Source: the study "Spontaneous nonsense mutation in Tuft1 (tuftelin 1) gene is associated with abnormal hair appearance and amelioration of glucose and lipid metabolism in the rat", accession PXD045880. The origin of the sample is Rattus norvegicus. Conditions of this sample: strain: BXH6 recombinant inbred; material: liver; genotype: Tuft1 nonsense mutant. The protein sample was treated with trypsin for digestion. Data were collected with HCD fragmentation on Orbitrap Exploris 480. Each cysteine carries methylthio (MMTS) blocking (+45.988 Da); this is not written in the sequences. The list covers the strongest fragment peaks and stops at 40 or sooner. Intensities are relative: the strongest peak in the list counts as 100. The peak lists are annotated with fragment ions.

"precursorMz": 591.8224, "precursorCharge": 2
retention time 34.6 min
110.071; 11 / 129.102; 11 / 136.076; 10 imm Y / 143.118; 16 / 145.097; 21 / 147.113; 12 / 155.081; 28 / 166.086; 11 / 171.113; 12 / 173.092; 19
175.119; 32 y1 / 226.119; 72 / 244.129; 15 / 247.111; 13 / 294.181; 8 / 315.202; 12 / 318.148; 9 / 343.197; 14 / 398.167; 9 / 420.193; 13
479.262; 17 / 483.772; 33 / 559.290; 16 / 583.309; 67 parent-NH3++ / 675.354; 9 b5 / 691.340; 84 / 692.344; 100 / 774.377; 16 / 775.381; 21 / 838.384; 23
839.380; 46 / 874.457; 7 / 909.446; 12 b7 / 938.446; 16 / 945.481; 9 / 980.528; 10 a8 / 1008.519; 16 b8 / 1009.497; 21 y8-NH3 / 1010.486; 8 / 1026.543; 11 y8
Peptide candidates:
* RQNYLYAVR, probability 98%
Formula: C53H83N17O14 | Monoisotopic mass: 1181.6305 Da | Mass error: -0.2 ppm | Matched intensity: 21% | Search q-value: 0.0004 | Source protein: NADH dehydrogenase [ubiquinone] 1 subunit C2 (Ndufc2, A6I691) | Position in protein: 78-86 | Observed mass: 1181.630 Da | Order taken from the database: Q2-L5, Y6-A7